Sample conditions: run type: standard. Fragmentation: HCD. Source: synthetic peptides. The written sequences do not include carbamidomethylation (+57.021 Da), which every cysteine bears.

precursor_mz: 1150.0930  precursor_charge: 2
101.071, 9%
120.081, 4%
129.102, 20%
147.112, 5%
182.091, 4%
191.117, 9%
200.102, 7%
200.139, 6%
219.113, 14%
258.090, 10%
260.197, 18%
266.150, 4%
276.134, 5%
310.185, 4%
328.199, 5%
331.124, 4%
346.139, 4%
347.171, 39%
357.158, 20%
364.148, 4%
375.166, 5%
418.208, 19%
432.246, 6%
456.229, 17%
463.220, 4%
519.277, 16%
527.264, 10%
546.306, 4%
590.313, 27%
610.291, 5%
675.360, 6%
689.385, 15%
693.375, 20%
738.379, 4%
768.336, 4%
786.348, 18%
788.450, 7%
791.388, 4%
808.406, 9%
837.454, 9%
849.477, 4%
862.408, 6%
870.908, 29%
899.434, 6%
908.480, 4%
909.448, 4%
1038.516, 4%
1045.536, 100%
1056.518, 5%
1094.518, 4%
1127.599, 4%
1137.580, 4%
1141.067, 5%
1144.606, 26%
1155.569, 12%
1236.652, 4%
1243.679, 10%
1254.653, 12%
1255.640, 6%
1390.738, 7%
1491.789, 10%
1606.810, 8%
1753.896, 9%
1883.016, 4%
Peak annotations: 101.071 imm(Q), 120.081 imm(F), 129.102 y1-H2O, 147.112 y1, 191.117 a2, 200.102 internal QA, 200.139 internal AK, 219.113 b2, 258.090 internal PC, 260.197 y2, 276.134 internal FQ, 328.199 internal QAK, 331.124 internal ASGD, 346.139 internal FDT-H2O, 347.171 b3, 357.158 internal VPC, 364.148 internal FDT, 418.208 b4, 432.246 y4, 456.229 internal VVPC, 463.220 internal DTFV, 519.277 y5, 527.264 internal PCVVA, 546.306 b5, 590.313 y6, 675.360 b6-H2O, 689.385 y7, 693.375 b6, 788.450 y8, 808.406 b7, 909.448 b8, 1038.516 b9-H2O, 1045.536 y10, 1056.518 b9, 1137.580 b10-H2O, 1144.606 y11, 1155.569 b10, 1236.652 b11-H2O, 1243.679 y12, 1254.653 b11, 1390.738 y13, 1491.789 y14, 1606.810 y15, 1753.896 y16
Best hit: AFQAKFDTFVVPCVVASGDIK [secure]
Theoretical neutral mass: 2298.1718 Da | Intensity explained: 81% | Neutral mass: 2298.171 Da